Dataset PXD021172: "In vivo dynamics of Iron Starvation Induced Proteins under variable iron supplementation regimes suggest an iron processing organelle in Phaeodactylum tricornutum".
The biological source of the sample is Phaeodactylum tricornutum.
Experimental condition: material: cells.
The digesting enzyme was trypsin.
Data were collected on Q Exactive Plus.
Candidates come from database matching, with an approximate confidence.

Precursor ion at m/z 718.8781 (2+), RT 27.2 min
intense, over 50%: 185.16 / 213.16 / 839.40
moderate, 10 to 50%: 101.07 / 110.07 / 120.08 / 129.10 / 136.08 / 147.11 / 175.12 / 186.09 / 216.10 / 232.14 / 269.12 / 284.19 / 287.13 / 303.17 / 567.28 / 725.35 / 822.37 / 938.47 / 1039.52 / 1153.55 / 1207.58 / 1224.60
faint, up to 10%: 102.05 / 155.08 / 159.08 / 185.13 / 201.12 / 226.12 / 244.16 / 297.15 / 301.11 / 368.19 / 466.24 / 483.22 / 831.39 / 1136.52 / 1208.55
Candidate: VLANTVNGTTYAGR
Estimated probability: 99%
Molecular formula: C61H101N19O21
Precursor mass error: -0.2 ppm
Intensity explained: 80%
Precursor neutral mass: 1435.742 Da
Peak annotations: 136.08 is Imm-Y | 159.08 is internal GT | 175.12 is y(1) | 185.13 is internal LA | 185.16 is a(2) | 186.09 is internal AN | 201.12 is internal TV | 213.16 is b(2) | 216.10 is internal NT | 232.14 is y(2) | 269.12 is internal ANT-H2O | 284.19 is b(3) | 287.13 is internal ANT | 303.17 is y(3) | 466.24 is y(4) | 567.28 is y(5) | 725.35 is y(7) | 822.37 is y(8)-NH3 | 839.40 is y(8) | 938.47 is y(9) | 1039.52 is y(10) | 1136.52 is y(11)-NH3 | 1153.55 is y(11) | 1224.60 is y(12)